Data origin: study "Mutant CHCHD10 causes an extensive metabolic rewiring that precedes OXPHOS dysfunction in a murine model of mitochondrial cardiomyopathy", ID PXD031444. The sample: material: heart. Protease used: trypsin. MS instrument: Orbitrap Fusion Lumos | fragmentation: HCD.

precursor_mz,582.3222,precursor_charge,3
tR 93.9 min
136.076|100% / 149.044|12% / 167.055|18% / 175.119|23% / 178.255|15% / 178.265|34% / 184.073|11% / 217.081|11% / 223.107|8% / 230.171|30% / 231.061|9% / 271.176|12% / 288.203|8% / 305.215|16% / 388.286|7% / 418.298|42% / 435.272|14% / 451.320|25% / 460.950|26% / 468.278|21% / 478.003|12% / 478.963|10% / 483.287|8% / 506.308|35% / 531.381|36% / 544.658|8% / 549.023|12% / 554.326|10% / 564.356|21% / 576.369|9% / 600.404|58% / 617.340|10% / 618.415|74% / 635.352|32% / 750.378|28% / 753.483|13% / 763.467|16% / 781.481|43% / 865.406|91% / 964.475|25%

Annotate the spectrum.
175.12 -> y1 +R; 288.20 -> y2 +I; 435.27 -> y3 +F; 506.31 -> y4 +A; 635.35 -> y5 +E; 750.38 -> y6 +D; 865.41 -> y7 +D; 964.48 -> y8 +V; 418.30 -> b1 +[+304.2071]-L; 531.38 -> b2 +L; 618.42 -> b3 +S; 781.48 -> b4 +Y; 271.18 -> y2-NH3; 617.34 -> y5-H2O; 600.40 -> b3-H2O; 763.47 -> b4-H2O; 753.48 -> a4; 231.06 -> int. DD; 136.08 -> imm. Y; 305.22 -> cleaved tag

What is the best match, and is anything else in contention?
[+304.2071]-LLSYVDDEAFIR
Probability correct: 99%
Other possibilities: none in contention

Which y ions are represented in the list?
y1, y2, y3, y4, y5, y6, y7 and y8.

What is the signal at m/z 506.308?
The signal at m/z 506.308 corresponds to y4, namely the last 4 residues (AFIR), charge 1+.